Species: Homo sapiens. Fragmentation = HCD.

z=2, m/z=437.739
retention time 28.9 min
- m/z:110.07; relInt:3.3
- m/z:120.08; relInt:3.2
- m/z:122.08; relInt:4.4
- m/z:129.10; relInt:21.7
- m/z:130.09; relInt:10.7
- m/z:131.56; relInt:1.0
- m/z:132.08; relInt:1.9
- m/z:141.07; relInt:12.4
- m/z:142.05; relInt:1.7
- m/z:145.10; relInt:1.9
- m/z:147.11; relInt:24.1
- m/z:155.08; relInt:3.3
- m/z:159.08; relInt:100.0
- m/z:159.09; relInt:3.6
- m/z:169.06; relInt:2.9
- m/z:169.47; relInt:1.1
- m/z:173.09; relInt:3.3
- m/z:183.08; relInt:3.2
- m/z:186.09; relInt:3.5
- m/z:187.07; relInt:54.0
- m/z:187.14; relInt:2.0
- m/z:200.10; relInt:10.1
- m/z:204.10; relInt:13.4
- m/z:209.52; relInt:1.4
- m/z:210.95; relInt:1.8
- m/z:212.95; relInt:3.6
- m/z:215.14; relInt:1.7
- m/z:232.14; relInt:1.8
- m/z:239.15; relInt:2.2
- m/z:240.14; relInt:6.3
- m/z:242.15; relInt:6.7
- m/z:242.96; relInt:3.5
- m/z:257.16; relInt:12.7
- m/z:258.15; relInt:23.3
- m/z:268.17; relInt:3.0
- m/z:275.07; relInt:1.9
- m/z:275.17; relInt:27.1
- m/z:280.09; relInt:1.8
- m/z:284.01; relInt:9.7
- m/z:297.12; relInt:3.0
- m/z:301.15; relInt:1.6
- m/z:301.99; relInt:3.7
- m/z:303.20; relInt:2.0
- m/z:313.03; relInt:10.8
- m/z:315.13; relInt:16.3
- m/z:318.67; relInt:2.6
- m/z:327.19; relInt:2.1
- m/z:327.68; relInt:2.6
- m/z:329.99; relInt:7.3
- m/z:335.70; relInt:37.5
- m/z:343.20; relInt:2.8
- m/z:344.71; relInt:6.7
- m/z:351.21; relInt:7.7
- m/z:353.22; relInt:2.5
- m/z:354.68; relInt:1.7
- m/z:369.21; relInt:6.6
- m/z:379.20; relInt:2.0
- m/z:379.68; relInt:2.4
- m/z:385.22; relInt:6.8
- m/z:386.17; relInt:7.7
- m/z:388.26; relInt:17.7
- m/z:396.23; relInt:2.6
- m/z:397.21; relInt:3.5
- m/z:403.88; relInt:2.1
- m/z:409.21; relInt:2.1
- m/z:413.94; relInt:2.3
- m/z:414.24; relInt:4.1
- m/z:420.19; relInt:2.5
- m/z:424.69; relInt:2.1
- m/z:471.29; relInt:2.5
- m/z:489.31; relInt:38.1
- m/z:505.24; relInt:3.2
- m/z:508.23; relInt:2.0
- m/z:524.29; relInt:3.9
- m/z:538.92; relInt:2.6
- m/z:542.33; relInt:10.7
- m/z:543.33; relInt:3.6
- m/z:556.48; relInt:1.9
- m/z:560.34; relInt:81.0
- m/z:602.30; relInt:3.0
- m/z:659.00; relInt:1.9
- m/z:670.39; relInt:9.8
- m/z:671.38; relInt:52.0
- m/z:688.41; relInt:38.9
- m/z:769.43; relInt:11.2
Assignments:
ion	m/z
y1	147.11
y2	275.17
y3	388.26
y4	489.31
y5	560.34
y6	688.41
y6 2+	344.71
b2	187.07
b3	315.13
b4	386.17
y1-H2O	129.10
y1-NH3	130.09
y2-H2O	257.16
y2-NH3	258.15
y4-H2O	471.29
y5-H2O	542.33
y6-H2O	670.39
y6-NH3	671.38
y6-H2O 2+	335.70
b2-H2O	169.06
b3-H2O	297.12
a2	159.08
internal AT-CO	145.10
internal AT-H2O	155.08
internal AT	173.09
internal TL-CO	187.14
internal AQ	200.10
internal TL	215.14
internal LQ	242.15
internal QAT	301.15
internal TLQ	343.20
internal QATL	414.24
Interpretation: DAQATLQK
Probability: 0.99
Molecular formula: C36H63N11O14 | Theoretical neutral mass: 873.4556 Da | Intensity explained: 76% | Cleavages seen: 6 of 7 | Source protein: Sorting nexin-1 (SNX1, Q13596) | Position in protein: 422-429 | Species: Homo sapiens | Neutral mass: 873.463 Da | Order not fixed by the main ion series: D1-A2